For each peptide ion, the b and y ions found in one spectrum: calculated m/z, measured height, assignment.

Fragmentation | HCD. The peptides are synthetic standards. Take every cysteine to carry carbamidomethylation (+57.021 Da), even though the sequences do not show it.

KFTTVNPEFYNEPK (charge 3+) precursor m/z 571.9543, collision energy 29
147.113 / 10 "y1"
244.166 / 48 "y2"
276.171 / 5 "b2"
289.171 / 1 "b5 2+"
325.661 / 1 "y5 2+"
346.192 / 7 "b6 2+"
373.208 / 4 "y3"
377.218 / 5 "b3"
394.719 / 5 "b7 2+"
399.195 / 5 "y6 2+"
478.266 / 21 "b4"
487.251 / 20 "y4"
512.243 / 64 "y8 2+"
569.264 / 1 "y9 2+"
577.334 / 35 "b5"
650.314 / 43 "y5"
691.377 / 76 "b6"
719.846 / 1 "y12 2+"
797.383 / 100 "y6"
917.473 / 14 "b8"
926.425 / 21 "y7"
1023.478 / 25 "y8"
1064.541 / 3 "b9"
1137.521 / 1 "y9"

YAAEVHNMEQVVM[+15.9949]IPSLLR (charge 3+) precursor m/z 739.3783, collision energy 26
175.119 / 15 "y1"
235.108 / 8 "b2"
293.190 / 12 "y5 2+"
306.145 / 5 "b3"
472.784 / 6 "y8 2+"
585.372 / 100 "y5"
587.253 / 63 "b10 2+"
636.788 / 37 "b11 2+"
686.322 / 14 "b12 2+"
698.456 / 20 "y6"
759.839 / 14 "b13 2+"
845.491 / 63 "y7"
944.560 / 29 "y8"
991.514 / 25 "y17 2+"
1045.441 / 7 "b9"
1173.499 / 25 "b10"
1272.568 / 24 "b11"
1371.636 / 7 "b12"

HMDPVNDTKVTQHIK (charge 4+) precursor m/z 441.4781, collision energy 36
147.113 / 59 "y1"
260.197 / 22 "y2"
269.107 / 15 "b2"
384.134 / 100 "b3"
397.256 / 21 "y3"
427.266 / 11 "y7 2+"
477.790 / 11 "y8 2+"
481.186 / 74 "b4"
525.314 / 4 "y4"
535.304 / 4 "y9 2+"
580.255 / 5 "b5"
592.325 / 6 "y10 2+"
626.362 / 31 "y5"
725.430 / 32 "y6"
853.525 / 11 "y7"

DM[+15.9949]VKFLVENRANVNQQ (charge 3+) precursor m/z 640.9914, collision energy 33
147.076 / 100 "y1"
263.070 / 54 "b2"
275.135 / 7 "y2"
362.138 / 20 "b3"
375.696 / 1 "b6 2+"
389.178 / 5 "y3"
490.233 / 4 "b4"
624.824 / 8 "b10 2+"
637.301 / 14 "b5"
660.342 / 11 "b11 2+"
716.371 / 2 "y12 2+"
717.364 / 61 "b12 2+"
750.385 / 18 "b6"
766.898 / 22 "b13 2+"
823.920 / 19 "b14 2+"
849.454 / 5 "b7"
887.949 / 5 "b15 2+"

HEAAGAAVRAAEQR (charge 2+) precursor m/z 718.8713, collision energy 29
175.119 / 22 "y1"
267.109 / 24 "b2"
303.178 / 100 "y2"
338.146 / 6 "b3"
409.183 / 6 "b4"
537.242 / 5 "b6"
550.302 / 4 "y11 2+"
574.294 / 12 "y5"
585.821 / 77 "y12 2+"
608.279 / 3 "b7"
631.815 / 3 "b13 2+"
650.342 / 6 "y13 2+"
707.347 / 3 "b8"
863.448 / 4 "b9"
1005.522 / 3 "b11"
1134.565 / 71 "b12"
1170.634 / 4 "y12"
1262.624 / 13 "b13"

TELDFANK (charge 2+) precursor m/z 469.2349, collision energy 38
147.113 / 37 "y1"
231.098 / 100 "b2"
240.134 / 5 "y4 2+"
261.156 / 86 "y2"
332.193 / 52 "y3"
344.182 / 3 "b3"
459.209 / 4 "b4"
479.261 / 58 "y4"
594.288 / 40 "y5"
707.372 / 44 "y6"
836.415 / 6 "y7"

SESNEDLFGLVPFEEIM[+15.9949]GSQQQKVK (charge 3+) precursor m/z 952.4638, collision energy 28
147.113 / 9 "y1"
217.082 / 40 "b2"
246.181 / 8 "y2"
304.114 / 6 "b3"
374.276 / 6 "y3"
418.157 / 9 "b4"
502.335 / 8 "y4"
547.199 / 15 "b5"
758.452 / 6 "y6"
832.919 / 100 "y14 2+"
882.453 / 32 "y15 2+"
902.505 / 24 "y8"
967.506 / 32 "y17 2+"
1041.040 / 35 "y18 2+"
1049.541 / 18 "y9"
1155.096 / 11 "y20 2+"
1162.625 / 12 "y10"
1291.667 / 7 "y11"
1420.710 / 7 "y12"
1664.831 / 36 "y14"

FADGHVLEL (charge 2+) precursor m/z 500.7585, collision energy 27
132.102 / 100 "y1"
219.113 / 38 "b2"
261.145 / 13 "y2"
435.211 / 23 "b8 2+"
528.220 / 30 "b5"
627.289 / 63 "b6"
740.373 / 57 "b7"
782.404 / 72 "y7"
853.441 / 51 "y8"
869.415 / 89 "b8"

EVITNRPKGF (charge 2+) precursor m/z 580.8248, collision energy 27
166.086 / 7 "y1"
223.108 / 1 "y2"
229.118 / 2 "b2"
342.202 / 1 "b3"
357.201 / 5 "b6 2+"
405.727 / 10 "b7 2+"
410.227 / 1 "y7 2+"
466.769 / 4 "y8 2+"
604.357 / 1 "y5"
713.394 / 100 "b6"
718.399 / 1 "y6"
810.447 / 3 "b7"
819.447 / 3 "y7"
932.531 / 2 "y8"

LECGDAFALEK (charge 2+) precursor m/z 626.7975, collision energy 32
147.113 / 34 "y1"
243.134 / 67 "b2"
276.155 / 19 "y2"
389.239 / 21 "y3"
397.208 / 26 "y7 2+"
403.165 / 11 "b3"
460.277 / 36 "y4"
505.734 / 35 "y9 2+"
575.213 / 12 "b5"
607.345 / 23 "y5"
678.382 / 38 "y6"
793.409 / 24 "y7"
850.430 / 63 "y8"
864.356 / 7 "b8"
1010.461 / 100 "y9"
1139.504 / 15 "y10"

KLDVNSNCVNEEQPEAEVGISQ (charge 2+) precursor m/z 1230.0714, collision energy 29
147.076 / 21 "y1"
234.108 / 100 "y2"
242.186 / 3 "b2"
347.193 / 7 "y3"
357.213 / 13 "b3"
404.214 / 26 "y4"
456.282 / 9 "b4"
503.282 / 42 "y5"
570.325 / 8 "b5"
632.325 / 12 "y6"
637.296 / 6 "b11 2+"
657.357 / 9 "b6"
701.817 / 7 "b12 2+"
703.362 / 9 "y7"
765.846 / 12 "b13 2+"
771.400 / 12 "b7"
814.373 / 3 "b14 2+"
878.894 / 11 "b15 2+"
914.413 / 15 "b16 2+"
929.457 / 78 "y9"
931.430 / 12 "b8"
978.934 / 22 "b17 2+"
1028.468 / 9 "b18 2+"
1030.499 / 35 "b9"
1056.979 / 11 "b19 2+"
1057.516 / 16 "y10"
1113.521 / 5 "b20 2+"
1144.542 / 18 "b10"
1157.037 / 3 "b21 2+"
1273.584 / 15 "b11"
1402.627 / 19 "b12"
1530.685 / 35 "b13"

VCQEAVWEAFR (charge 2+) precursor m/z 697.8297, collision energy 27
175.119 / 9 "y1"
260.106 / 68 "b2"
322.187 / 11 "y2"
354.677 / 1 "y5 2+"
388.165 / 17 "b3"
393.224 / 23 "y3"
404.211 / 1 "y6 2+"
504.251 / 1 "y8 2+"
517.208 / 15 "b4"
522.267 / 29 "y4"
568.280 / 5 "y9 2+"
588.245 / 21 "b5"
648.296 / 34 "y10 2+"
687.313 / 10 "b6"
708.346 / 100 "y5"
807.415 / 52 "y6"
873.392 / 3 "b7"
878.452 / 64 "y7"
1002.435 / 1 "b8"
1007.495 / 59 "y8"
1073.472 / 1 "b9"
1135.553 / 95 "y9"
1295.584 / 3 "y10"

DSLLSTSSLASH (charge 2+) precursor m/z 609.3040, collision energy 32
156.077 / 55 "y1"
203.066 / 22 "b2"
243.109 / 40 "y2"
314.146 / 23 "y3"
316.150 / 48 "b3"
427.230 / 10 "y4"
429.234 / 12 "b4"
514.262 / 12 "y5"
516.266 / 5 "b5"
601.294 / 23 "y6"
702.342 / 31 "y7"
789.374 / 100 "y8"
902.458 / 40 "y9"
1015.542 / 4 "y10"